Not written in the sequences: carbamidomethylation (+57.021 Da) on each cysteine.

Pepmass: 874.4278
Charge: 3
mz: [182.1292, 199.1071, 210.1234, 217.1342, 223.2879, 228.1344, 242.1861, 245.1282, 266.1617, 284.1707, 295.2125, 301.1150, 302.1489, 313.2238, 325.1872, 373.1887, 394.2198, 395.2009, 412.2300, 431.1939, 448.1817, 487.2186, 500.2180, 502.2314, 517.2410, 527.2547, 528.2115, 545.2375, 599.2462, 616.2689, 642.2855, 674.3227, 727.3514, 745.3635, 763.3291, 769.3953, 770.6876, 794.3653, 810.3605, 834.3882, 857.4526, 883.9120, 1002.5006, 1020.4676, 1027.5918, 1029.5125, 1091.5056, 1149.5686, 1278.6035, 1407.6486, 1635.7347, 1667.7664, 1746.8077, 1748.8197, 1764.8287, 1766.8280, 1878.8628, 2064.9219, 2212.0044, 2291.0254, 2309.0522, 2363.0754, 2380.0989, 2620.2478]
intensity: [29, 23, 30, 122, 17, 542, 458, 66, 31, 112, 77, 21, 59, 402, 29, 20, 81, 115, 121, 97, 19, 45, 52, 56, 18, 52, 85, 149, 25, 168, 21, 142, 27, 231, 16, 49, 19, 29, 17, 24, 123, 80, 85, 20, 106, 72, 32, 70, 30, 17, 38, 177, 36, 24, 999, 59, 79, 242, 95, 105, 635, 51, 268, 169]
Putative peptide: IKAPFGENPPYEEFEKAFDQHK (confidence 0.99)
Modified residues: none; Formula: C122H173N29O36; Precursor mass error: +0.7 ppm; Matched intensity: 76%; Backbone bonds with an ion: 17 of 21; Protein match: Uncharacterized aminotransferase OR putativesoluble hydrogenase, small subunit (NVIE_011960, A0A060HFQ8); Taxon: Nitrososphaera viennensis; Neutral mass: 2620.262 Da
Ions assigned: {"217.1342": "internal PF-CO", "242.1861": "b2", "245.1282": "internal PF", "266.1617": "y2-H2O", "284.1707": "y2", "295.2125": "b3-H2O", "301.1150": "internal GEN", "302.1489": "internal PFG", "313.2238": "b3", "373.1887": "y6^2", "394.2198": "y3-H2O", "395.2009": "y3-NH3", "412.2300": "y3", "431.1939": "internal PFGE", "448.1817": "internal FGEN", "487.2186": "internal PPYE", "527.2547": "y4", "545.2375": "internal PFGEN", "642.2855": "internal PFGENP", "674.3227": "y5", "727.3514": "y6-H2O", "745.3635": "y6", "763.3291": "internal PPYEEF", "834.3882": "y13^2", "857.4526": "b8", "1002.5006": "y8", "1149.5686": "y9", "1278.6035": "y10", "1407.6486": "y11", "1667.7664": "y13", "1746.8077": "y14-H2O", "1748.8197": "b15", "1764.8287": "y14", "1878.8628": "y15", "2064.9219": "y17", "2212.0044": "y18", "2291.0254": "y19-H2O", "2309.0522": "y19", "2363.0754": "y20-NH3", "2380.0989": "y20"}

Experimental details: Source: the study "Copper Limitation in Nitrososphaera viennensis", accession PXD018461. The sample was prepared from Nitrososphaera viennensis EN76. Conditions of this sample: strain: EN76; material: cells; treatment: copper limitation (TETA chelator); time: 13 days; extract: TRIzol protein extract. Enzyme used for proteolysis: trypsin. Analysis was carried out on Q Exactive Plus. Processing: isotope clusters collapsed and converted to charge 1; other peaks left as measured.